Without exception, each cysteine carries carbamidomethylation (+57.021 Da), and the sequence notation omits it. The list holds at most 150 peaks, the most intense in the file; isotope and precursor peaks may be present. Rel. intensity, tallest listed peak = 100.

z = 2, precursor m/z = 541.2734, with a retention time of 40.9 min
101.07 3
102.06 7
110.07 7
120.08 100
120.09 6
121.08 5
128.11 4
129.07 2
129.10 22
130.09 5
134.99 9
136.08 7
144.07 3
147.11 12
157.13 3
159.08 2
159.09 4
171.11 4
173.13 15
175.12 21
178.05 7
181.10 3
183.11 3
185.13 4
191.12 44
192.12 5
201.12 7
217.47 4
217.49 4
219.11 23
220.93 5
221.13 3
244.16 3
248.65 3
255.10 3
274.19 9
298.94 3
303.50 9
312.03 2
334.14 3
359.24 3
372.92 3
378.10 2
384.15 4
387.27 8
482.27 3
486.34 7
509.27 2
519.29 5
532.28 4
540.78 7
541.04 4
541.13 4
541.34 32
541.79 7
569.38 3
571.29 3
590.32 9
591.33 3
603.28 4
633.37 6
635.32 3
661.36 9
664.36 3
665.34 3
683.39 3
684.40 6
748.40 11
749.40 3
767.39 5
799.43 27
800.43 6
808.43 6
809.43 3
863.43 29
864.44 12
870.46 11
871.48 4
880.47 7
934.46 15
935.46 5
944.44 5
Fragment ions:
120.08	imm. F
121.08	imm. F 13C
175.12	y1
191.12	a2
192.12	a2 13C
219.11	b2
274.19	y2
334.14	b3
378.10	int DDM(+15.99)
387.27	y3
486.34	y4
509.27	precursor-CH4SO^2
569.38	y5-CH4SO
633.37	y5
748.40	y6
749.40	y6 13C
799.43	y7-CH4SO
800.43	y7-CH4SO 13C
863.43	y7
864.44	y7 13C
870.46	y8-CH4SO
871.48	y8-CH4SO 13C
934.46	y8
935.46	y8 13C
Call: FADDM(+15.99)VIVR
Est. probability: 99%
PTMs: oxidation on M5
Formula: C47H76N12O15S
Calculated mass: 1080.5274 Da
Precursor mass error: +4.5 ppm
Matched intensity: 53%
Backbone bonds with an ion: 8 of 8
Protein match: DNA-directed RNA polymerase subunit beta (rpoB, A0ABT6T956)
Location: 584-592
Residues whose order the peaks leave open: none

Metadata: The analysed material came from Cohnella sp. A xanthan-degrading Cohnella sp. isolate from spoiled food thickener was grown on LB, glucose mineral medium or xanthan mineral medium. Culture supernatant secretomes (three biological replicates per medium) were compared by label-free proteomics to find xanthan-induced enzymes, leading to the xanthanase CspXan9 and its novel CBM66 xanthan-binding module. Experimental condition: strain: 56 VKM B-36720; genome: JAZDQE000000000; material: culture supernatant (secretome); extract: in-gel tryptic digest. The peptides come from proteins digested with trypsin. Peptides were fragmented with HCD and the spectra were recorded on Q Exactive HF.